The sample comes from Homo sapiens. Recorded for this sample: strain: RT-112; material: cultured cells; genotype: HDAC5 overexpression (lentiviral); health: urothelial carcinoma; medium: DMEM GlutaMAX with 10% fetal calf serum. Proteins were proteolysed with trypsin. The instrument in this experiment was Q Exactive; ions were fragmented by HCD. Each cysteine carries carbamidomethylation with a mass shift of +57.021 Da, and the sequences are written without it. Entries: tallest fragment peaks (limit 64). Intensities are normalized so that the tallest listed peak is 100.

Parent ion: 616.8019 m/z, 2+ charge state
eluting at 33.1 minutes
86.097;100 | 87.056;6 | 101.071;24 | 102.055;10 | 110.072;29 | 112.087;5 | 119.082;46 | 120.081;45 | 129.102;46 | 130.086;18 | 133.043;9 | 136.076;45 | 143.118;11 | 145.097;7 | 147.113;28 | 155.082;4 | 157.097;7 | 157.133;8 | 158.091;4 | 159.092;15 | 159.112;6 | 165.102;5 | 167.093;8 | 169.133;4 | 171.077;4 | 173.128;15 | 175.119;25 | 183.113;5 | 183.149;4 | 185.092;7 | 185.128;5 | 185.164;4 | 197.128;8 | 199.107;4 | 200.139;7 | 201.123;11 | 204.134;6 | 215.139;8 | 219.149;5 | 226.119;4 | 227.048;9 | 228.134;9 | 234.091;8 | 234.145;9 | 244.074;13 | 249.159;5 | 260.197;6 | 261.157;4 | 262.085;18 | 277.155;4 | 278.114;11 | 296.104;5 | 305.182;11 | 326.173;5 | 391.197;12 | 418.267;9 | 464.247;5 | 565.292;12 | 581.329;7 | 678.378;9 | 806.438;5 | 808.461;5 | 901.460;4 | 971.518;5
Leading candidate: TCYNIYLASK
Estimated probability: 0.99
Formula: C55H85N13O17S | Calculated monoisotopic mass: 1231.5907 Da | Intensity explained: 43% | Bonds covered: 7 of 9 | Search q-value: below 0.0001 | Stretches of unproven order: T1-C2, N4-I5
Interpreted peaks: 147.113 = y1 +K | 234.145 = y2 +S | 305.182 = y3 +A | 418.267 = y4 +L | 581.329 = y5 +Y | 808.461 = y7 +NI | 971.518 = y8 +Y | 262.085 = b2 +TC | 129.102 = y1-H2O | 130.086 = y1-NH3 | 244.074 = b2-H2O | 234.091 = a2 | 391.197 = int. YNI | 86.097 = imm L/I | 87.056 = imm N | 133.043 = imm C(cam) | 136.076 = imm Y